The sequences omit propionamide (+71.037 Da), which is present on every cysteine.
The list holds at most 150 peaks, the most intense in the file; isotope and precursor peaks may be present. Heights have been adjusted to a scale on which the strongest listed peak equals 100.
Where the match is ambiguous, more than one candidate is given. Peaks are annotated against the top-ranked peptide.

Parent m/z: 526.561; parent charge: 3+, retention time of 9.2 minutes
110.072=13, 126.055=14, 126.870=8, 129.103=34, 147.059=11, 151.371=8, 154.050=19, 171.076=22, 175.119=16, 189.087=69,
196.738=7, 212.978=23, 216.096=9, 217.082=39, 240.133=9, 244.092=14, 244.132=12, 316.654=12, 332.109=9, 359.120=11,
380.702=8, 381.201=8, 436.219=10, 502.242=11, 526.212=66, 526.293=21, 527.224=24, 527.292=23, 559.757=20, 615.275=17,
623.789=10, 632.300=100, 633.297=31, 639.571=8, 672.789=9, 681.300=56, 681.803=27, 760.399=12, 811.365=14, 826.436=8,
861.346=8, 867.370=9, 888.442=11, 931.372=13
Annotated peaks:
ion	m/z
y(1) +R	175.119
y(6)	632.300
y(6)++	316.654
y(7) +K	760.399
y(7)++	380.702
y(8) +Q	888.442
y(9)++ +D	502.242
y(10)++ +D	559.757
y(11)++ +Q	623.789
y(12)++ +D	681.300
b(2) +SE	217.082
b(3) +D	332.109
y(6)-NH3	615.275
y(8)-NH3++	436.219
y(12)-NH3++	672.789
a(2)	189.087
int DQ-CO	216.096
int DQ	244.092
int DQD	359.120
y(12)++ 13C	681.803
Peptide: SEDQDDQKPGSSER
How sure: 0.99
Alternatives: none
Modifications: none; Formula: C60H96N20O30; Monoisotopic mass: 1576.6601 Da; Intensity explained: 53%; Bonds covered: 8 of 13

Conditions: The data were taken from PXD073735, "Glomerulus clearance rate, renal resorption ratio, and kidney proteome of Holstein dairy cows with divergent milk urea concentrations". The biological material was derived from Bos taurus. Sample details: strain: German Holstein; material: kidney cortex and medulla; medium: total mixed ration, 15% crude protein. The protein sample was treated with trypsin for digestion. Data were collected on Q Exactive HF.